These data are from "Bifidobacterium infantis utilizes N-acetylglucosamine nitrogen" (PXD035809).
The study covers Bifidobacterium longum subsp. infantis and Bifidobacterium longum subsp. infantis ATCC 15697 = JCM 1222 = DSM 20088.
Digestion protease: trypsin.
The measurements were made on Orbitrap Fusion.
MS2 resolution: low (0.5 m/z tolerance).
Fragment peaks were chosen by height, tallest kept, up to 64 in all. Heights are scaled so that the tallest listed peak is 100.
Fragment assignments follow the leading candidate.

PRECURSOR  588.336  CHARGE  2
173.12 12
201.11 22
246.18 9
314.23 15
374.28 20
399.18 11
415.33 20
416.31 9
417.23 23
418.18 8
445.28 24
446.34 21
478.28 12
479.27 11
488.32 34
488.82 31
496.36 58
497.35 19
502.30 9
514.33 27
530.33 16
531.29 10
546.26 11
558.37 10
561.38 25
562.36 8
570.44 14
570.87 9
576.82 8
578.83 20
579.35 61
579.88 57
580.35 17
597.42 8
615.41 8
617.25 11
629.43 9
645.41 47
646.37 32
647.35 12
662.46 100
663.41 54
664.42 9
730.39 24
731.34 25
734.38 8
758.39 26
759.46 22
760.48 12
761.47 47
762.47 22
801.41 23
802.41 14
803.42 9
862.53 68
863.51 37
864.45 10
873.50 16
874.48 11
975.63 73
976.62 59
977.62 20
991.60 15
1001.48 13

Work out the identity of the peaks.
173.12 [a2], 201.11 [b2], 314.23 [b3], 415.33 [b4], 446.34 [y4], 488.32 [y9^2+], 496.36 [b5-18], 497.35 [b5-18 isotope], 514.33 [b5], 561.38 [y5], 562.36 [y5 isotope], 579.35 [prec-18^2+], 597.42 [b6-18], 615.41 [b6], 645.41 [y6-17], 662.46 [y6], 663.41 [y6 isotope], 730.39 [b7], 761.47 [y7], 762.47 [y7 isotope], 862.53 [y8], 863.51 [y8 isotope], 975.63 [y9]

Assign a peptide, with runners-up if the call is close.
TVLTVTDSAIR
Confidence: firm

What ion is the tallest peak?
m/z 662.46 is identified as y6, representing the last 6 residues (TDSAIR), charge 1+.

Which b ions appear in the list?
b2, b3, b4, b5, b6 and b7.

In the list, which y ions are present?
y4, y5, y6, y7, y8 and y9.

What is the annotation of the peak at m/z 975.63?
The peak at m/z 975.63 comes from y9, that is, the last 9 residues (LTVTDSAIR), charge 1+.